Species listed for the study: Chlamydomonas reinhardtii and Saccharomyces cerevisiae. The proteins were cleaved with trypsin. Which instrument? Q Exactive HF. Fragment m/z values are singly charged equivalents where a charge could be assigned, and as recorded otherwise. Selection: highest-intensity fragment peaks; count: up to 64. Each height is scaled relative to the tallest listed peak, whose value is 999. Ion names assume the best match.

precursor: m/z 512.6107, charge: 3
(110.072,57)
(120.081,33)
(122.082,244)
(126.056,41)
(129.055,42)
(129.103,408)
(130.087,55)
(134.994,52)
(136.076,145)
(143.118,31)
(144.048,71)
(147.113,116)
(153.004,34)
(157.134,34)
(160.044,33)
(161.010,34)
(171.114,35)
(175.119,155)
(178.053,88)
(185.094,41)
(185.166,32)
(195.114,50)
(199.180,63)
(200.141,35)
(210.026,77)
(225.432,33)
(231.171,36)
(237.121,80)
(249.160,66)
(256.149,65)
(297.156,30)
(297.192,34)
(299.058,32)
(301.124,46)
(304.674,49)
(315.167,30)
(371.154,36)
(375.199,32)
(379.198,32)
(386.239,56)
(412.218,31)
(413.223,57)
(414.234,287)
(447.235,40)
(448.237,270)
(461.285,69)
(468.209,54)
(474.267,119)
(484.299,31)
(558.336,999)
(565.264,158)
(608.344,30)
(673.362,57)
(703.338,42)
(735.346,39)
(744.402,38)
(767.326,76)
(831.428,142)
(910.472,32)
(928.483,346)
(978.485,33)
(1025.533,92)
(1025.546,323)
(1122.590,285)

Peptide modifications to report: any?
No, none to report.

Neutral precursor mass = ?
Using (m/z − 1.00728) × 3, the mass is 1534.810 Da.

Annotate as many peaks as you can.
175.119 (y1), 461.285 (y4), 558.336 (y5), 673.362 (y6), 744.402 (y7), 831.428 (y8), 928.483 (y9), 1025.533 (y10), 1122.590 (y11), 200.141 (b2), 315.167 (b3), 414.234 (b4), 256.149 (b5(2+)), 608.344 (b6), 304.674 (b6(2+)), 978.485 (b10), 910.472 (y9-18), 297.156 (b3-18), 386.239 (a4), 185.094 (int. PS), 195.114 (int. PP), 371.154 (int. PSAD), 379.198 (int. PPPS), 468.209 (int. PPSAD), 565.264 (int. PPPSAD)

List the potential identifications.
KADVPPPSADPSKAR
Match probability: 0.99
Runners-up: -